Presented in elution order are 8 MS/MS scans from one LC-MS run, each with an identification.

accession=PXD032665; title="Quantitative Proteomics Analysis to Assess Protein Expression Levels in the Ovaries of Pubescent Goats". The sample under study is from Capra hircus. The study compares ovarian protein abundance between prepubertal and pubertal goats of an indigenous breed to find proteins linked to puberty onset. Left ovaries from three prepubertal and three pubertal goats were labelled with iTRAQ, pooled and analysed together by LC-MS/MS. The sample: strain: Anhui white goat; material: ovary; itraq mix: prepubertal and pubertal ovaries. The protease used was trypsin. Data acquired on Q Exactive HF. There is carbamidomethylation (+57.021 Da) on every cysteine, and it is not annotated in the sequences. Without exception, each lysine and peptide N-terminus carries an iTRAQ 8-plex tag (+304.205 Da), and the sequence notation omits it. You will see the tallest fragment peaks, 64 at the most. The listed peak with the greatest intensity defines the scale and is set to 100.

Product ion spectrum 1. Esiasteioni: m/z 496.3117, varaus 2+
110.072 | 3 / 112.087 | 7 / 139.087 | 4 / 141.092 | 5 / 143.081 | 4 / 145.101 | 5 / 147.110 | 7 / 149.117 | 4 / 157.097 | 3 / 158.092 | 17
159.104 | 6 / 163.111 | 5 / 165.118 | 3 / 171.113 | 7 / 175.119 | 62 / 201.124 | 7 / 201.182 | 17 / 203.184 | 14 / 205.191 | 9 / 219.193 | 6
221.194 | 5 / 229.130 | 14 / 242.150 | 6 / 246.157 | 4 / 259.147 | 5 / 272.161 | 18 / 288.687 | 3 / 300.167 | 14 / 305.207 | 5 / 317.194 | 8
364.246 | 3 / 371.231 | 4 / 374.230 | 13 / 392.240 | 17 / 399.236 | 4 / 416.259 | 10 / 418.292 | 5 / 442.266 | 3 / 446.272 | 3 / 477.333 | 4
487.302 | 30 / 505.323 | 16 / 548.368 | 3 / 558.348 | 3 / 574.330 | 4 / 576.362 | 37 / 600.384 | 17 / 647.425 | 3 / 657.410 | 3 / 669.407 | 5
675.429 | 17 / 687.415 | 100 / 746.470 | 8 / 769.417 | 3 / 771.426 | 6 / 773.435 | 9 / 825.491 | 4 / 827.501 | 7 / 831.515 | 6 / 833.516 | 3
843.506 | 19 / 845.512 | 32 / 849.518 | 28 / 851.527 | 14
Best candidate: SIAVAAR
How sure: confident
Molecular formula: C36[13C]7H78N13[15N]O12 | Mass error: -4.1 ppm | Cleavages seen: 6 of 6
Identified fragments: immonium R-NH3 = 112.087, AA internal = 143.081, y1-NH3+ = 158.092, AV internal = 171.113, y1+ = 175.119, y2-NH3+ = 229.130, AVA internal = 242.150, y2+ = 246.157, y3-NH3+ = 300.167, y3+ = 317.194, a1+ = 364.246, b1+ = 392.240, y4-NH3+ = 399.236, y4+ = 416.259, a2+ = 477.333, y5+ = 487.302, b2+ = 505.323, a3+ = 548.368, b3-H2O+ = 558.348, b3+ = 576.362, y6+ = 600.384, b4+ = 675.429, b5+ = 746.470

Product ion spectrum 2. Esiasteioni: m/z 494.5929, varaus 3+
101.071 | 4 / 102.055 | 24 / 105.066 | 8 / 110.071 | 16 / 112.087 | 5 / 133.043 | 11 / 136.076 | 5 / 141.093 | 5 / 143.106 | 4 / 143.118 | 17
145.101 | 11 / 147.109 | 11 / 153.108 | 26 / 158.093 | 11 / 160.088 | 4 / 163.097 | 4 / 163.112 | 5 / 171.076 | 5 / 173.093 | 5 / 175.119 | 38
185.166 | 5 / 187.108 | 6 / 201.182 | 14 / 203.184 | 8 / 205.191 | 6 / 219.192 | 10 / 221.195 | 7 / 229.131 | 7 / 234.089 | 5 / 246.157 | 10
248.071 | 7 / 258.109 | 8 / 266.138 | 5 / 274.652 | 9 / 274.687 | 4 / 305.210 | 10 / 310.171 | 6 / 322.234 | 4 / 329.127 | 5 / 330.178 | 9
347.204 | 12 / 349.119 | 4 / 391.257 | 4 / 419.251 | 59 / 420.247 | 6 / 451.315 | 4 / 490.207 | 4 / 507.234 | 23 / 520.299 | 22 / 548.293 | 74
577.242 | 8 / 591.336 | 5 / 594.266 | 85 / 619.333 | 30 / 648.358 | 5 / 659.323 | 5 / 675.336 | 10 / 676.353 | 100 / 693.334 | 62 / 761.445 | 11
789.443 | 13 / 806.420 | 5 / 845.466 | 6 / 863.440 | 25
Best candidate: NEAGIVSCTAR
How sure: confident
Molecular formula: C53[13C]7H104N19[15N]O21S | Mass error: -2.8 ppm | Cleavages seen: 10 of 10
Identified fragments: immonium E = 102.055, immonium R-NH3 = 112.087, immonium C(cam) = 133.043, y1-NH3+ = 158.093, TA internal = 173.093, y1+ = 175.119, VS internal = 187.108, y2-NH3+ = 229.131, y2+ = 246.157, SC internal = 248.071, EAG internal = 258.109, intact tag = 305.210, y3-NH3+ = 330.178, y3+ = 347.204, SCT internal = 349.119, a1+ = 391.257, b1+ = 419.251, y4-NH3+ = 490.207, y4+ = 507.234, a2+ = 520.299, b2+ = 548.293, y5-NH3+ = 577.242, a3+ = 591.336, y5+ = 594.266, b3+ = 619.333, a4+ = 648.358, b4-NH3+ = 659.323, b4+ = 676.353, y6+ = 693.334, a5+ = 761.445, b5+ = 789.443, y7+ = 806.420, y8+ = 863.440

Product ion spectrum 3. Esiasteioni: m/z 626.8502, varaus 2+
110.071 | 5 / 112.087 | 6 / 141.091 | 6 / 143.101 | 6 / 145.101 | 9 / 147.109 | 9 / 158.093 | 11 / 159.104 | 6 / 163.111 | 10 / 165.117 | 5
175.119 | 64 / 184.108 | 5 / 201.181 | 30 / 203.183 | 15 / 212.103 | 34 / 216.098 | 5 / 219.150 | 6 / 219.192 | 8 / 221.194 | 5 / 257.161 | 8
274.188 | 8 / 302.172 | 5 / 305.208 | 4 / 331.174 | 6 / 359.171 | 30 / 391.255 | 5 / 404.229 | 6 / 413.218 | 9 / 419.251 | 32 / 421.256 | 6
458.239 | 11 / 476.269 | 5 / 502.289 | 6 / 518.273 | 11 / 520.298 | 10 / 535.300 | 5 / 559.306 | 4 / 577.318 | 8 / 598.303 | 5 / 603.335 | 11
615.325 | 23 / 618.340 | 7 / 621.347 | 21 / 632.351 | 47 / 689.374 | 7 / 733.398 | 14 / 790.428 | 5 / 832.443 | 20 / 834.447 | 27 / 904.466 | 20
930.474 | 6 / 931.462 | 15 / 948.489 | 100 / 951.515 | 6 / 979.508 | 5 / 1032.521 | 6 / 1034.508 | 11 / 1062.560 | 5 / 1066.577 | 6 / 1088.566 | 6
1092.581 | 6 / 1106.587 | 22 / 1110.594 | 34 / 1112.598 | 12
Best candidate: NTTPNFVR
How sure: confident
Molecular formula: C48[13C]7H89N16[15N]O16 | Mass error: -1.6 ppm | Cleavages seen: 7 of 7
Identified fragments: immonium R-NH3 = 112.087, y1-NH3+ = 158.093, y1+ = 175.119, y2-NH3+ = 257.161, y2+ = 274.188, PNF internal = 359.171, a1+ = 391.255, y3-NH3+ = 404.229, b1+ = 419.251, y3+ = 421.256, PNFV internal = 458.239, b2-H2O+ = 502.289, y4-NH3+ = 518.273, b2+ = 520.298, y4+ = 535.300, b3-H2O+ = 603.335, y5-NH3+ = 615.325, precursor-NH3++ = 618.340, b3+ = 621.347, y5+ = 632.351, y6+ = 733.398, b5+ = 832.443, y7+ = 834.447, a6+ = 951.515, b6+ = 979.508

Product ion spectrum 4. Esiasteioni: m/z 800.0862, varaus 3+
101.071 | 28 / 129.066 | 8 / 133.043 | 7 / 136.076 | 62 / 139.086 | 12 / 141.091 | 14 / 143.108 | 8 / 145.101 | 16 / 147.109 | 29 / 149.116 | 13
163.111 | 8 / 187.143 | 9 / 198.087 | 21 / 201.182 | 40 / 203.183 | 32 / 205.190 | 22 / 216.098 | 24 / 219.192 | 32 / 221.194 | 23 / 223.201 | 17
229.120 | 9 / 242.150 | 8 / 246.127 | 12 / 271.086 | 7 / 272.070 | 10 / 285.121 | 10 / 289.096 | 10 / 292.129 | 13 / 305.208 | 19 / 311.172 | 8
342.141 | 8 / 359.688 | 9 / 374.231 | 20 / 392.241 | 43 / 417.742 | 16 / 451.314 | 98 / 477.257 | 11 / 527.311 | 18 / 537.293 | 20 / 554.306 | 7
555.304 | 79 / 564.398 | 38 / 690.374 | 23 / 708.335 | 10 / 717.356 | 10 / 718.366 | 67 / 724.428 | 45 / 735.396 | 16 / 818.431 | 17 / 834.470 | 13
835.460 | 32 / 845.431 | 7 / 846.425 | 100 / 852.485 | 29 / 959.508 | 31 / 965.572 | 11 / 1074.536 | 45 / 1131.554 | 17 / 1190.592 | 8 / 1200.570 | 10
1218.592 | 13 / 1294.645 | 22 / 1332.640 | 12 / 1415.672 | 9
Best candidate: SYYQLDGSNTIQCIK
How sure: confident
Molecular formula: C91[13C]14H168N26[15N]2O33S | Mass error: -3.8 ppm | Cleavages seen: 14 of 14
Identified fragments: immonium Q = 101.071, immonium C(cam) = 133.043, immonium Y = 136.076, NT-H2O internal = 198.087, NT internal = 216.098, QL internal = 242.150, QC internal = 289.096, YQ internal = 292.129, intact tag = 305.208, b1+ = 392.241, y1+ = 451.314, a2+ = 527.311, b2-H2O+ = 537.293, b2+ = 555.304, y2+ = 564.398, a3+ = 690.374, b3+ = 718.366, y3+ = 724.428, a4+ = 818.431, y4-H2O+ = 834.470, y4-NH3+ = 835.460, b4+ = 846.425, y4+ = 852.485, b5+ = 959.508, y5+ = 965.572, b6+ = 1074.536, b7+ = 1131.554, a8+ = 1190.592, b8-H2O+ = 1200.570, b8+ = 1218.592, b9+ = 1332.640, b10-H2O+ = 1415.672

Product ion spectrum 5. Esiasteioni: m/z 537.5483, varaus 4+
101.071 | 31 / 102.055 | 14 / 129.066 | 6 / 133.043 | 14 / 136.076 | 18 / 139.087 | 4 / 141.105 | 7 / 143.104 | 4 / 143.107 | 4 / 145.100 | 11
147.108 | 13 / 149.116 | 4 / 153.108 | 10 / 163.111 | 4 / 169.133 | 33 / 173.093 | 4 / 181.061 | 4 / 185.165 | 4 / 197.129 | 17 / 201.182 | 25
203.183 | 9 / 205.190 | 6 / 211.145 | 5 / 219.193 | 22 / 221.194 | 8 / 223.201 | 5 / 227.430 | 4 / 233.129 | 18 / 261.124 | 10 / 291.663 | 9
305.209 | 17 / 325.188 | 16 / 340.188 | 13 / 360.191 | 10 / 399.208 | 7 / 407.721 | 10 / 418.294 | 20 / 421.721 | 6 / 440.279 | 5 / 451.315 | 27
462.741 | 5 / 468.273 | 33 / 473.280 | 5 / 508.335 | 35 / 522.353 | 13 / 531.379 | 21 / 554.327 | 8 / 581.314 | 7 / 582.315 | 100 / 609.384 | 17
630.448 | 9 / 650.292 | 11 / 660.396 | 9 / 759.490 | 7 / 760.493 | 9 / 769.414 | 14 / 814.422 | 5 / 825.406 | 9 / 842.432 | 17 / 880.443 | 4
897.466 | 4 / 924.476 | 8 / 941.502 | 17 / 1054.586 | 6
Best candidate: YNPYVLPVQCTGK
How sure: confident
Molecular formula: C84[13C]14H155N23[15N]2O26S | Mass error: -3.0 ppm | Cleavages seen: 10 of 12
Identified fragments: immonium Q = 101.071, immonium C(cam) = 133.043, immonium Y = 136.076, intact tag = 305.209, PVQ internal = 325.188, PYV internal = 360.191, a1+ = 440.279, y1+ = 451.315, b1+ = 468.273, y2+ = 508.335, a2+ = 554.327, b2+ = 582.315, y3+ = 609.384, y4+ = 769.414, b4-NH3+ = 825.406, b4+ = 842.432, y5-NH3+ = 880.443, y5+ = 897.466, b5-NH3+ = 924.476, b5+ = 941.502, b6+ = 1054.586

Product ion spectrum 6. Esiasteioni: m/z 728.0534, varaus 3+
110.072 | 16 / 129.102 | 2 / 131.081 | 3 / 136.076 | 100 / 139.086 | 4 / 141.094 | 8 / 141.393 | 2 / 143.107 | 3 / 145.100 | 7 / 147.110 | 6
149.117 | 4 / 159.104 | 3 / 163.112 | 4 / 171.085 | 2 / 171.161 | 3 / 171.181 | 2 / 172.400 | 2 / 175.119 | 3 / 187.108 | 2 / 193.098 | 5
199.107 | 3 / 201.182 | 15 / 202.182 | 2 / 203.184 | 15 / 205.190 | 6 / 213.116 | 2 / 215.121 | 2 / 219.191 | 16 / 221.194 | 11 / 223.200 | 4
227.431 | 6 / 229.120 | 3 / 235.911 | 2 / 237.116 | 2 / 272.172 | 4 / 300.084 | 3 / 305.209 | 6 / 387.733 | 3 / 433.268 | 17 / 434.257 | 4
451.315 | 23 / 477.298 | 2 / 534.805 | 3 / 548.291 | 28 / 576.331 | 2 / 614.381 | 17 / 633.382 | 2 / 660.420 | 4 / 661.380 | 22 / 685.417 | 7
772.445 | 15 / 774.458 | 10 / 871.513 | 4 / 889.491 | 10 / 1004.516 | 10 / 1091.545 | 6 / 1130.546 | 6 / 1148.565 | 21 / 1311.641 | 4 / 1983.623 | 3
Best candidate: QDILDDSGYVSAYK
How sure: confident
Molecular formula: C83[13C]14H152N22[15N]2O32 | Mass error: -1.4 ppm | Cleavages seen: 13 of 13
Identified fragments: immonium Y = 136.076, VS internal = 187.108, intact tag = 305.209, b1+ = 433.268, y1+ = 451.315, b2+ = 548.291, y2+ = 614.381, a3+ = 633.382, b3+ = 661.380, y3+ = 685.417, y4+ = 772.445, b4+ = 774.458, y5+ = 871.513, b5+ = 889.491, b6+ = 1004.516, b7+ = 1091.545, b8-H2O+ = 1130.546, b8+ = 1148.565, b9+ = 1311.641

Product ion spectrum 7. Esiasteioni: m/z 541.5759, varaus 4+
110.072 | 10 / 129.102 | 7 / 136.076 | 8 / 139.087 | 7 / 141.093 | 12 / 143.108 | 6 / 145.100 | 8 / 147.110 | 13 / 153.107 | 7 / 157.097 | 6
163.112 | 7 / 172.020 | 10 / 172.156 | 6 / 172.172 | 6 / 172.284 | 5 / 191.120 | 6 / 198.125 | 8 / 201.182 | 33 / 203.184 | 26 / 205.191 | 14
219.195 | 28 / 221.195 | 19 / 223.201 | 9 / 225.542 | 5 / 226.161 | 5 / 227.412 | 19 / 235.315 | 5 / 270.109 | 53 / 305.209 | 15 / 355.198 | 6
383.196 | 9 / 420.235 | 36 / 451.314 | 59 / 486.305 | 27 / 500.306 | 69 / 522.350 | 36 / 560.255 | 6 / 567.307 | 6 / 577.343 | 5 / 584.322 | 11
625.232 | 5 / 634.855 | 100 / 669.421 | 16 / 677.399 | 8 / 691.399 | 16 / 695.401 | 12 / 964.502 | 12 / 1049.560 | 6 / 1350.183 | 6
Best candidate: DFKPGDLIFAK
How sure: confident
Molecular formula: C81[13C]21H163N22[15N]3O25 | Mass error: -5.7 ppm | Cleavages seen: 9 of 10
Identified fragments: y1++ = 226.161, PGD internal = 270.109, intact tag = 305.209, b1+ = 420.235, y1+ = 451.314, b3++ = 500.306, y2+ = 522.350, b2+ = 567.307, b5++ = 577.343, b6++ = 634.855, y3+ = 669.421, b7++ = 691.399

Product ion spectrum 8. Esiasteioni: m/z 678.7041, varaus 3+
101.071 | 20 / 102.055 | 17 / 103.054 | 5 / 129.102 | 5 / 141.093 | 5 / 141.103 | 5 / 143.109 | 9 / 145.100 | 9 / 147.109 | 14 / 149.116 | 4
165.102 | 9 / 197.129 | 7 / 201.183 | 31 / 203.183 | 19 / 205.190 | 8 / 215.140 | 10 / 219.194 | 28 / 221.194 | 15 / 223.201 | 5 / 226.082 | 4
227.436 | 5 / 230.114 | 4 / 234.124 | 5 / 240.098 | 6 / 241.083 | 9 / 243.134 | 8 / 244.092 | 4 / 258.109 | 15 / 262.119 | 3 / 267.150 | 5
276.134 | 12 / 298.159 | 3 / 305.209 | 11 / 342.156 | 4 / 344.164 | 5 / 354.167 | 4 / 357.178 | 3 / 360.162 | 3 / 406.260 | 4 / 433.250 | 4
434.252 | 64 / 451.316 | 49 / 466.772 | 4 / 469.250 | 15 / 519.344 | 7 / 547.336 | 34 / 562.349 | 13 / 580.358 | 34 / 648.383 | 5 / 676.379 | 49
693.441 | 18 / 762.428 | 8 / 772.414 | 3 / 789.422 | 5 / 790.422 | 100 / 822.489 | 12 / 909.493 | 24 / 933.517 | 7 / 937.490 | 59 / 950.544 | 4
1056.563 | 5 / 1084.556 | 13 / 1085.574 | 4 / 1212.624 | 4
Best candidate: ELENFFQELEK
How sure: confident
Molecular formula: C79[13C]14H144N20[15N]2O28 | Mass error: -1.3 ppm | Cleavages seen: 10 of 10
Identified fragments: immonium Q = 101.071, immonium E = 102.055, LE-CO internal = 215.140, EN-H2O internal = 226.082, QE-CO internal = 230.114, NF-CO internal = 234.124, QE-H2O internal = 240.098, LE internal = 243.134, EN internal = 244.092, QE internal = 258.109, NF internal = 262.119, FQ internal = 276.134, intact tag = 305.209, LEN internal = 357.178, a1+ = 406.260, b1+ = 434.252, y1+ = 451.316, y5-H2O++ = 466.772, a2+ = 519.344, b2+ = 547.336, y2-H2O+ = 562.349, y2+ = 580.358, a3+ = 648.383, b3+ = 676.379, y3+ = 693.441, a4+ = 762.428, b4-H2O+ = 772.414, b4+ = 790.422, y4+ = 822.489, a5+ = 909.493, y5-NH3+ = 933.517, b5+ = 937.490, y5+ = 950.544, a6+ = 1056.563, b6+ = 1084.556, b7+ = 1212.624